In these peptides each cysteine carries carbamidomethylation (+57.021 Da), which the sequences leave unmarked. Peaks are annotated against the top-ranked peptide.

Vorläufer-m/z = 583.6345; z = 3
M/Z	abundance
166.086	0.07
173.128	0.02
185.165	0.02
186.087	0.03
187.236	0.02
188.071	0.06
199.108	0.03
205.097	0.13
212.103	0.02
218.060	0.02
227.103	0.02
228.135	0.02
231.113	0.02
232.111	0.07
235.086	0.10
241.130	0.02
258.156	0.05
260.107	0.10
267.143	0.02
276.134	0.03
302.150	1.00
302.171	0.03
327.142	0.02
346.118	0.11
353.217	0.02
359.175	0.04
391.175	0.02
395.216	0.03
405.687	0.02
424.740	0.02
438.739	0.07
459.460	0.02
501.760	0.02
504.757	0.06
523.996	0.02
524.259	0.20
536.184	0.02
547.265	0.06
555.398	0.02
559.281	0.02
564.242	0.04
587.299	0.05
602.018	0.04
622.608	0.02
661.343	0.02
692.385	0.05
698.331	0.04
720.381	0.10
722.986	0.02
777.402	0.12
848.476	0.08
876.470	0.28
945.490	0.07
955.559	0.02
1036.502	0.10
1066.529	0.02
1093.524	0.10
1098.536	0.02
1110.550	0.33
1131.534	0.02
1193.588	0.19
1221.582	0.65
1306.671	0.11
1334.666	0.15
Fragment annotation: y(1) (205.097), y(2) (302.150), b(2) (258.156), b(3) (395.216), b(4) (524.259), b(6) (720.381), b(7) (777.402), b(8) (876.470), b(8)^2+ (438.739), b(9) (1036.502), b(10) (1093.524), b(10)^2+ (547.265), b(11) (1221.582), b(12) (1334.666), b(2)-17 (241.130), a(6) (692.385), a(8) (848.476), a(11) (1193.588), a(12) (1306.671), GQ internal (186.087), EP-28 internal (199.108), CG internal (218.060), EP internal (227.103), VC-28 internal (232.111), VC internal (260.107), CGQ internal (346.118), PVGV internal (353.217)
Rank 1: TRHEPVGVCGQIIPW
Reliability: 0.99
Mods: only the fixed ones
Elemental formula: C78H121N23O21S
Precursor mass error: -0.7 ppm
Matched intensity: 73%
Cleavages seen: 12 of 14
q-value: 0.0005
Neutral mass: 1747.882 Da
Order not shown by the fragments: T1-R2, P5-V6

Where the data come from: Sample from Caenorhabditis elegans. Recorded for this sample: strain: syp-4::ha(ie29); gfp::cosa-1(meIs8); genotype: HA-tagged SYP-4, GFP-tagged COSA-1; material: meiotic nuclei from germline; time: young adult (48 hours after L1); medium: peptone-enriched nematode growth medium with E. coli OP50; treatment: bait: anti-HA antibody (SYP-4::HA); extract: anti-HA immunoprecipitation, in-gel digestion. Proteolytic enzyme: chymotrypsin.